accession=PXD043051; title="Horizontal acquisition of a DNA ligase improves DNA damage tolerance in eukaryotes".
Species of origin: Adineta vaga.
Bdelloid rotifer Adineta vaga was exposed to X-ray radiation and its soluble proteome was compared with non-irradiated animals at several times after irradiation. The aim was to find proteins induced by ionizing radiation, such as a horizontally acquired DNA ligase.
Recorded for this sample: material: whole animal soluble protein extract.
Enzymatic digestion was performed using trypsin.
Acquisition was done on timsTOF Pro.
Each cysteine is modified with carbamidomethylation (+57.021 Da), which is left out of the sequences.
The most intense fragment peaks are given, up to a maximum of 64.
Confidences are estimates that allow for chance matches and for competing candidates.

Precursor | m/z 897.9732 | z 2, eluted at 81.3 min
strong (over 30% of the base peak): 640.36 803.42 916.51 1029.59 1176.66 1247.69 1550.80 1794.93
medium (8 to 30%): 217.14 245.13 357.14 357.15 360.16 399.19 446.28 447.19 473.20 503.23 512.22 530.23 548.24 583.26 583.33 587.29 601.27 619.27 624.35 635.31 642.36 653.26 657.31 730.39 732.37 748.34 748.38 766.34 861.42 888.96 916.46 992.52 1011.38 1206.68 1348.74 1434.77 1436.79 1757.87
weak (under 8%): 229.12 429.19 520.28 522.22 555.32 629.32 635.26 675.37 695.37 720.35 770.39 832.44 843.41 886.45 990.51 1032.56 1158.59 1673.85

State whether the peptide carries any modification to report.
No, none to report.

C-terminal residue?
Lysine [K].

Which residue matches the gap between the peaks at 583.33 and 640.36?
Delta = 57.03; match: glycine (G) (residue mass 57.02).

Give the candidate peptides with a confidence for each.
MIDSTAFLLYGHWIK (near certain)

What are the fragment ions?
446.28 is y3 +WIK; 583.33 is y4 +H; 640.36 is y5 +G; 803.42 is y6 +Y; 916.51 is y7 +L; 1029.59 is y8 +L; 1176.66 is y9 +F; 1247.69 is y10 +A; 624.35 is y10^2+; 1348.74 is y11 +T; 1550.80 is y13 +DS; 832.44 is y14^2+ +I; 245.13 is b2 +MI; 360.16 is b3 +D; 447.19 is b4 +S; 548.24 is b5 +T; 619.27 is b6 +A; 766.34 is b7 +F; 992.52 is b9 +LL; 429.19 is b4-18; 530.23 is b5-18; 601.27 is b6-18; 748.34 is b7-18; 861.42 is b8-18; 217.14 is a2; 888.96 is p-18^2+; 1794.93 is p

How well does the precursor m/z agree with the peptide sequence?
The calculated value is m/z 897.9660, and the resulting error is +8.0 ppm.

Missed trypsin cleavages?
Count: 0.

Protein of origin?
phosphorylase kinase (EDS130_LOCUS15681, A0A813TJR8, Adineta ricciae), residues 340 to 354 (other genes whose proteins hold it: 3).